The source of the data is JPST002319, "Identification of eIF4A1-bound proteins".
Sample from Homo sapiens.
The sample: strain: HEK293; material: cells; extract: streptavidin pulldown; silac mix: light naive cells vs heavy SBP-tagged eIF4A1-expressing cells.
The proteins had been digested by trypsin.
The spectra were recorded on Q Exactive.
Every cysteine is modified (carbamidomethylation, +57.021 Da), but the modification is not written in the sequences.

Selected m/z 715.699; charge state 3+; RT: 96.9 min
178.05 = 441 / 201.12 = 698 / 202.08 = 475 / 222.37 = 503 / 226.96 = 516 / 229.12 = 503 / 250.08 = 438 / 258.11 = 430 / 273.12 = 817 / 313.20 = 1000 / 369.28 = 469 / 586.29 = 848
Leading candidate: NSAVETVEQELLFVGSETGK[Label:13C(6)15N(2)] (confidence 60%)
Identified fragments:
y3 313.20
y6 586.29
b2 202.08
b3 273.12
int(TV) 201.12
int(VE) 229.12
int(EQ) 258.11